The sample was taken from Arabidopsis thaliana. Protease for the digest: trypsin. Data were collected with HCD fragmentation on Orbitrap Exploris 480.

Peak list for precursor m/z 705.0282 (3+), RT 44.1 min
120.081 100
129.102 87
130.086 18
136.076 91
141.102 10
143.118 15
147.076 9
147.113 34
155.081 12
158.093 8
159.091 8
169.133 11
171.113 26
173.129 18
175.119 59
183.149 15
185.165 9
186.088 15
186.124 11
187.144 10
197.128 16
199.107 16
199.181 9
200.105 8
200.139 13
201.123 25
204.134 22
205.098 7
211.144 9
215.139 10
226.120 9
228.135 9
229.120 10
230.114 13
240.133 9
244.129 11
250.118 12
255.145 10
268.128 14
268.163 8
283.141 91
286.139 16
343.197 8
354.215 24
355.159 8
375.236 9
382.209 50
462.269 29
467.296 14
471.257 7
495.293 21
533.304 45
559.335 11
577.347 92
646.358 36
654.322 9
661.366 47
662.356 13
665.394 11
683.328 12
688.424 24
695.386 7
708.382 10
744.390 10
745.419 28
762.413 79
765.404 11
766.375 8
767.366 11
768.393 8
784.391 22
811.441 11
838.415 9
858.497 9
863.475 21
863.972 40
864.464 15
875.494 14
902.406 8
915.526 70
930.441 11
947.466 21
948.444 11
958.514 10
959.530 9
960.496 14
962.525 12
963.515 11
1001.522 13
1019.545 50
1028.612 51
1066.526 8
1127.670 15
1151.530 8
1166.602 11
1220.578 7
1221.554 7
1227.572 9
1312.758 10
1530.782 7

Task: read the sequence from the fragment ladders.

The precursor at m/z 705.0282 with charge 3+ has a neutral mass of 2112.063 Da.

y fragments, read from the C-terminus, starting with one water and one proton (19.018):
y1 175.119: +156.101 = R
y3 375.236: +200.117 = a gap that could be L/I + S, or T + V
y4 462.269: +87.033 = S
y5 533.304: +71.035 = A
y6 661.366: +128.062 = Q
y7 762.413: +101.047 = T
y8 875.494: +113.081 = L/I
y9 962.525: +87.031 = S
y10 1019.545: +57.020 = G
y11 1166.602: +147.057 = F
From the last y ion up to MH+: 946.47 = a gap, not read here

b series, read from the N-terminus, starting from a proton (1.007):
b2 244.129: +243.122 = a gap that could be D + K, or R + S
b3 343.197: +99.068 = V
b4 471.257: +128.060 = Q
b? 784.391: +313.134 = a gap, not read here
b? 947.466: +163.075 = Y

Combined: <243.122>VQ<313.134>YFGSLTQAS<200.117>R. These steps give only the mass of each gap. Mass does not tell L from I, so L stands for either.

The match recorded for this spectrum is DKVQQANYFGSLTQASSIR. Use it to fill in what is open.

- DK: calculated 243.122, observed 243.122
- QAN: calculated 313.139, observed 313.134
- SI: calculated 200.116, observed 200.117
Whole peptide: calculated 2112.060 Da, measured 2112.063.

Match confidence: 98%
Peak labels:
* 120.08 = immonium F
* 136.08 = immonium Y
* 158.09 = y1-NH3
* 175.12 = y1
* 226.12 = b2-H2O
* 244.13 = b2
* 343.20 = b3
* 375.24 = y3
* 462.27 = y4
* 471.26 = b4
* 533.30 = y5
* 661.37 = y6
* 744.39 = y7-H2O
* 762.41 = y7
* 766.38 = b7-H2O
* 767.37 = b7-NH3
* 784.39 = b7
* 875.49 = y8
* 930.44 = b8-NH3
* 947.47 = b8
* 962.53 = y9
* 1001.52 = y10-H2O
* 1019.55 = y10
* 1151.53 = b10
* 1166.60 = y11
* 1220.58 = b11-H2O
* 1221.55 = b11-NH3